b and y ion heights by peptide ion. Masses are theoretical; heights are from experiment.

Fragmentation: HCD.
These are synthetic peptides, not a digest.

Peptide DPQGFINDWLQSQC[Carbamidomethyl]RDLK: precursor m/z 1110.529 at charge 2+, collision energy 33
<pre>
  147.113	50 [y_1]
  213.087	60 [b_2]
  260.197	190 [y_2]
  341.146	80 [b_3]
  375.224	20 [y_3]
  398.167	270 [b_4]
  531.325	60 [y_4]
  545.235	390 [b_5]
  658.320	230 [b_6]
  667.338	40 [y_10++]
  691.356	130 [y_5]
  772.362	190 [b_7]
  781.873	50 [y_12++]
  819.414	100 [y_6]
  838.415	70 [y_13++]
  887.389	110 [b_8]
  906.446	420 [y_7]
  911.949	40 [y_14++]
  923.420	120 [b_15++]
  940.460	190 [y_15++]
  980.934	20 [b_16++]
  1004.489	80 [y_16++]
  1034.505	310 [y_8]
  1037.476	20 [b_17++]
  1053.015	999 [y_17++]
  1073.469	70 [b_9]
  1147.589	240 [y_9]
  1186.553	40 [b_10]
  1333.668	360 [y_10]
  1448.695	100 [y_11]
  1562.738	230 [y_12]
  1675.822	80 [y_13]
  1879.912	30 [y_15]
</pre>

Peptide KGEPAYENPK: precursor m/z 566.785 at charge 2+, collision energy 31
<pre>
  147.113	40 [y_1]
  186.124	80 [b_2]
  244.166	420 [y_2]
  315.166	370 [b_3]
  358.208	150 [y_3]
  409.706	90 [y_7++]
  483.256	40 [b_5]
  487.251	80 [y_4]
  646.320	60 [b_6]
  650.314	120 [y_5]
  721.352	90 [y_6]
  775.362	110 [b_7]
  818.404	999 [y_7]
  889.405	280 [b_8]
  947.447	110 [y_8]
  986.458	20 [b_9]
  1004.468	579 [y_9]
</pre>

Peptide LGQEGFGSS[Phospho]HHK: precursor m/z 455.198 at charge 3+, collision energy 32
<pre>
  147.113	639 [y_1]
  171.113	969 [b_2]
  211.119	20 [y_3++]
  284.172	999 [y_2]
  299.171	290 [b_3]
  366.645	170 [y_6++]
  421.231	779 [y_3]
  428.214	90 [b_4]
  440.179	90 [y_7++]
  468.690	280 [y_8++]
  485.235	180 [b_5]
  533.211	140 [y_9++]
  588.229	240 [y_4]
  625.751	330 [y_11++]
  675.261	120 [y_5]
  732.282	649 [y_6]
  879.351	180 [y_7]
  936.372	360 [y_8]
  1065.415	120 [y_9]
</pre>

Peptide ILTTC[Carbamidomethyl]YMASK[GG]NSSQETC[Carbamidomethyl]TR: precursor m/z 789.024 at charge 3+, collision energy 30
<pre>
  175.119	190 [y_1]
  227.175	999 [b_2]
  328.223	130 [b_3]
  436.197	290 [y_3]
  537.245	579 [y_4]
  666.288	579 [y_5]
  706.315	200 [y_11++]
  741.834	270 [y_12++]
  794.346	410 [y_6]
  807.354	270 [y_13++]
  881.378	699 [y_7]
  888.886	300 [y_14++]
  968.410	519 [y_8]
  1069.949	340 [y_17++]
  1082.453	839 [y_9]
  1324.591	160 [y_10]
  1411.623	210 [y_11]
  1482.660	210 [y_12]
</pre>

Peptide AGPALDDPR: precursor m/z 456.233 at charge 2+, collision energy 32
<pre>
  129.066	20 [b_2]
  175.119	50 [y_1]
  226.119	100 [b_3]
  272.172	999 [y_2]
  297.156	40 [b_4]
  387.199	10 [y_3]
  392.203	30 [y_7++]
  502.226	40 [y_4]
  615.310	80 [y_5]
  686.347	80 [y_6]
  783.400	20 [y_7]
</pre>

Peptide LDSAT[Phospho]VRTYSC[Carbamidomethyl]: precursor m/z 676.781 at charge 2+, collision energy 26
<pre>
  179.048	619 [y_1]
  229.118	569 [b_2]
  266.081	549 [y_2]
  316.150	240 [b_3]
  562.726	180 [y_9++]
  620.239	110 [y_10++]
  686.293	999 [y_5]
  785.361	380 [y_6]
  966.375	210 [y_7]
  1087.482	210 [b_9]
  1124.444	420 [y_9]
  1174.514	200 [b_10]
  1239.471	230 [y_10]
</pre>

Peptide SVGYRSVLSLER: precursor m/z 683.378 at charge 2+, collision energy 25
<pre>
  175.119	999 [y_1]
  187.108	157 [b_2]
  244.129	34 [b_3]
  417.246	56 [y_3]
  504.278	123 [y_4]
  561.817	34 [y_9++]
  563.294	180 [b_5]
  617.362	123 [y_5]
  716.430	56 [y_6]
  749.394	45 [b_7]
  803.462	326 [y_7]
  862.478	191 [b_8]
  949.510	123 [b_9]
  1062.594	157 [b_10]
  1191.637	741 [b_11]
</pre>

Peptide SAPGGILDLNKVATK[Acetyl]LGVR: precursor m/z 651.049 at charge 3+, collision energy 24
<pre>
  159.076	133 [b_2]
  331.209	67 [y_3]
  620.890	133 [y_11++]
  678.404	200 [y_12++]
  715.446	67 [y_6]
  734.946	400 [y_13++]
  786.483	133 [y_7]
  819.999	200 [y_15++]
  848.509	400 [y_16++]
  885.552	67 [y_8]
  897.036	999 [y_17++]
</pre>

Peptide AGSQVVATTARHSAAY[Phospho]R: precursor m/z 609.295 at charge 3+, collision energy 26
<pre>
  129.066	30 [b_2]
  216.098	60 [b_3]
  344.156	60 [b_4]
  443.225	120 [b_5]
  542.293	40 [b_6]
  556.753	60 [y_9++]
  607.277	190 [y_10++]
  642.796	440 [y_11++]
  647.255	20 [y_5]
  692.330	999 [y_12++]
  741.864	519 [y_13++]
  805.894	70 [y_14++]
  849.410	40 [y_15++]
  877.920	30 [y_16++]
</pre>

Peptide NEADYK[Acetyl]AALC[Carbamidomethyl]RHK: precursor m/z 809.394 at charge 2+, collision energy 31
<pre>
  147.113	250 [y_1]
  244.093	719 [b_2]
  284.172	190 [y_2]
  315.130	340 [b_3]
  430.157	470 [b_4]
  440.273	180 [y_3]
  594.819	400 [y_9++]
  600.303	310 [y_4]
  652.332	70 [y_10++]
  687.851	410 [y_11++]
  713.388	390 [y_5]
  752.372	70 [y_12++]
  784.425	629 [y_6]
  855.462	999 [y_7]
  905.400	70 [b_8]
  1025.567	509 [y_8]
  1188.631	400 [y_9]
  1303.658	290 [y_10]
  1334.616	80 [b_11]
  1374.695	220 [y_11]
</pre>